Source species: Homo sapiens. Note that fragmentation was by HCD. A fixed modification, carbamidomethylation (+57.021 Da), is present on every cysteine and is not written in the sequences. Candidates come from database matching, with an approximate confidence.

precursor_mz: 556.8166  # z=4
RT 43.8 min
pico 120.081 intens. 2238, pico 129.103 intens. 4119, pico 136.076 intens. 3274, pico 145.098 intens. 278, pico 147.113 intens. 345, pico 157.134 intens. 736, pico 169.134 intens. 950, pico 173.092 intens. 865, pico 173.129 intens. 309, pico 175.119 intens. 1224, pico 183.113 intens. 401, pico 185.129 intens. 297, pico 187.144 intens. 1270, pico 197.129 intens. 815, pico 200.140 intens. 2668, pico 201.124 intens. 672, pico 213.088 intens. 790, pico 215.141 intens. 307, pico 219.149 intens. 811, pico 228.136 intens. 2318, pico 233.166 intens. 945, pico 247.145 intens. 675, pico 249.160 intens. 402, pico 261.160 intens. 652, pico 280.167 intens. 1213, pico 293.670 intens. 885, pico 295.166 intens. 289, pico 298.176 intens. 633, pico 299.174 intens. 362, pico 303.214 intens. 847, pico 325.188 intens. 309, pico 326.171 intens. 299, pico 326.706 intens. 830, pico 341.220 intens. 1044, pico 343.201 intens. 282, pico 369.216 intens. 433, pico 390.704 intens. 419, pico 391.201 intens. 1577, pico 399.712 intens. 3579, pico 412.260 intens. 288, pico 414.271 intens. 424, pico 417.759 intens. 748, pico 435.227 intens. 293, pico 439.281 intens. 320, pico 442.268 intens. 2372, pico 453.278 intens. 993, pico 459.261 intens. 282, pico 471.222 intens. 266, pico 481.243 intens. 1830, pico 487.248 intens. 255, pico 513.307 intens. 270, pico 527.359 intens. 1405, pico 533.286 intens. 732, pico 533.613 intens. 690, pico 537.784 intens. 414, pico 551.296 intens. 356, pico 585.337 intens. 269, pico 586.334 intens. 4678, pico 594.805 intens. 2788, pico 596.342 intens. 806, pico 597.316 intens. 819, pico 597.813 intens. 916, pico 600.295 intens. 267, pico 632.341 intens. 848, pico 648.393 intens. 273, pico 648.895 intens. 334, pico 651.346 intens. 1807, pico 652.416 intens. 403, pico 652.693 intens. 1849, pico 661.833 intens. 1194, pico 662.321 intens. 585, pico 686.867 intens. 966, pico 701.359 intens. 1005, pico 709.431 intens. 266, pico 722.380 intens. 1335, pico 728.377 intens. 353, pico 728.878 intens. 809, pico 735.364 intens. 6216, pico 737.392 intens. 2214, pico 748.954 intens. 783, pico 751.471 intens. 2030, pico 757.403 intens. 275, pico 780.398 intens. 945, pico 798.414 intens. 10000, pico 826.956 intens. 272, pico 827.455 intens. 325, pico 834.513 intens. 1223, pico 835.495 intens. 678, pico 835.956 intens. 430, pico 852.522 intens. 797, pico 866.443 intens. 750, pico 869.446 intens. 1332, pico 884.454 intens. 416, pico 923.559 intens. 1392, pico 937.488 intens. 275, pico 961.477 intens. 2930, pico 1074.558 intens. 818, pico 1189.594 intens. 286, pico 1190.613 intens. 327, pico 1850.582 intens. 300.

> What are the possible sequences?
KVDVIPVTAINLYPDGPEKR [very high, 99%]

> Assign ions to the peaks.
y(7) 798.41, y(5) 586.33, y(7) 2+ 399.71, immonium Y 136.08, y(8) 961.48, y(10) 2+ 594.81, internal IN-CO 200.14, b(4) 442.27, internal IN 228.14, y(13) 2+ 737.39, b(7) 751.47, y(8) 2+ 481.24, y(11) 2+ 651.35, y(7)-NH3 2+ 391.20, b(9) 923.56, y(1) 175.12, b(8)-H2O 834.51, internal PVT-H2O 280.17, internal INL 341.22, y(6) 701.36, b(9)-H2O 2+ 453.28, y(12) 2+ 686.87, internal PV-CO 169.13, y(7)-H2O 780.40, y(5) 2+ 293.67, internal TA 173.09, y(2) 303.21, b(6) 2+ 326.71, y(9) 1074.56, internal PV 197.13, y(13)-NH3 2+ 728.88, internal PVTAIN 596.34, b(8) 852.52, internal PD 213.09, b(8)-H2O 2+ 417.76, internal AI-CO 157.13, b(8)-NH3 835.50, internal VT 201.12, internal PVT 298.18, internal PVTA 369.22, a(4) 414.27, y(7)-H2O 2+ 390.70, y(9) 2+ 537.78, internal VT-H2O 183.11, internal AIN 299.17, internal VT-CO 173.13, b(3)-H2O 325.19, b(3)-NH3 326.17, internal AI 185.13, internal AINL 412.26, b(3) 343.20, internal TA-CO 145.10

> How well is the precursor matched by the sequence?
Compared with the calculated m/z (556.8139), the error amounts to +4.9 ppm.

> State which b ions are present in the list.
b3, b4, b6, b7, b8 and b9.